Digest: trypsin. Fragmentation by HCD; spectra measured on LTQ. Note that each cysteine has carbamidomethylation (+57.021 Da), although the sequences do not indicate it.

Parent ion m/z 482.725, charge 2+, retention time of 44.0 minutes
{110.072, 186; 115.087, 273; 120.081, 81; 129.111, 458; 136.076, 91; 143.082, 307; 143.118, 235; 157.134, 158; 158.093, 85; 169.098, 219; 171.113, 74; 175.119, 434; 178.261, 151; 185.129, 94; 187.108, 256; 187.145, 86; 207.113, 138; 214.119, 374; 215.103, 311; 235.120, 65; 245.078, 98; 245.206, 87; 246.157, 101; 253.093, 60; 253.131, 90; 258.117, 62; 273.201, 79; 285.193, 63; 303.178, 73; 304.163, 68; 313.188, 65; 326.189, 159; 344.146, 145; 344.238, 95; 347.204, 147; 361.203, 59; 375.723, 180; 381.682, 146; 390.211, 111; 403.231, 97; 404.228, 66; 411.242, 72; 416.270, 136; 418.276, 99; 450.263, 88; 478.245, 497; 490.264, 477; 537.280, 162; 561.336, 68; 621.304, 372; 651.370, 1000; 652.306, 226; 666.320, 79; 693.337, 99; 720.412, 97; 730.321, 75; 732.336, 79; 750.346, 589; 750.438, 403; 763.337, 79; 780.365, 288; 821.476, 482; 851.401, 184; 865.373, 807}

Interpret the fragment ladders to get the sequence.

In neutral form, the 2+ precursor at m/z 482.725 has a mass of 963.435 Da.

We read the y series from the C-terminus, starting from water plus a proton (19.018):
y1 175.119: +156.101 = R
y2 304.163: +129.044 = E
y3 403.231: +99.068 = V
y4 490.264: +87.033 = S
y5 621.304: +131.040 = M
y6 750.346: +129.042 = E
y7 865.373: +115.027 = D
Spacing between the final y ion and MH+: 99.07 = V

b ladder (N-terminus first), start = proton (1.007):
b2 215.103: +214.096 = maybe D + V; order not shown
b3 344.146: +129.043 = E

matched_peptide = VDEMSVER; calculated_mass = 963.433 Da.

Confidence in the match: 99%
Matched peaks:
158.093  y1-17
175.119  y1
187.108  a2
215.103  b2
304.163  y2
344.146  b3
403.231  y3
490.264  y4
621.304  y5
732.336  y6-18
750.346  y6
865.373  y7
Further peaks fit a co-eluting peptide: LAQDFSQR (2+), giving b2 185.129, y2 303.178, b3 313.188, y3 390.211, y4 537.280, y5 652.306, y6 780.365, y7 851.401